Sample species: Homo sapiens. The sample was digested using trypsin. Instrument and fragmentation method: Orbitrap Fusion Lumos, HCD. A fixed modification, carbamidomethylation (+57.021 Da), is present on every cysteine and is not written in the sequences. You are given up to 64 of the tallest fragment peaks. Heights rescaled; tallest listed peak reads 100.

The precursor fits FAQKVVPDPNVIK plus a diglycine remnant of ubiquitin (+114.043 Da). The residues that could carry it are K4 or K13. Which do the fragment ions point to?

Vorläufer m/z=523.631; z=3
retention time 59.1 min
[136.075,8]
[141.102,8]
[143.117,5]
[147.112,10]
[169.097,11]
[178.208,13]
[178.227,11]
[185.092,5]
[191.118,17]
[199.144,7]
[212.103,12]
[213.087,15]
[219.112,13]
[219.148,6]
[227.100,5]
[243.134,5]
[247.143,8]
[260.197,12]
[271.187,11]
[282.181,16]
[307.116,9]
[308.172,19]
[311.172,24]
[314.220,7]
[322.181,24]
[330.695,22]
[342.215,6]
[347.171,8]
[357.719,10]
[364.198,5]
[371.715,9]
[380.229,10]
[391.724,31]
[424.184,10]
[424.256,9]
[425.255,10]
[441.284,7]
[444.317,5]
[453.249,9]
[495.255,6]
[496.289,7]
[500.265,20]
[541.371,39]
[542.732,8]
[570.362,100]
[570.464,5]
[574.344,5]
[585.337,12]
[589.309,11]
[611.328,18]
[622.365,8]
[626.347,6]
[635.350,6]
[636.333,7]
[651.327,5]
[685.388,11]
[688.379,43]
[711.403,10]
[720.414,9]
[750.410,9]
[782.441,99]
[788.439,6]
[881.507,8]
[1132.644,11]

With the modification at K4, the peptide reads FAQK(+114.04)VVPDPNVIK. Fits K4, not K13: y5 at 570.362, b5 at 688.379 and y7 at 782.441.

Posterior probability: 0.99
Interpreted peaks:
147.112 → y1
185.092 → int(PD-CO)
191.118 → a2
199.144 → int(VV)
212.103 → int(PN)
213.087 → int(PD)
219.112 → b2
260.197 → y2
311.172 → int(PNV)
314.220 → int(K(+114.04)V-CO)
342.215 → int(K(+114.04)V)
347.171 → b3
391.724 → y7^2+
424.184 → int(PDPN)
424.256 → int(PNVI)
441.284 → int(K(+114.04)VV)
500.265 → b8^2+
570.362 → y5
589.309 → b4
636.333 → int(PDPNVI)
685.388 → y6
688.379 → b5
711.403 → y12^2+
782.441 → y7
881.507 → y8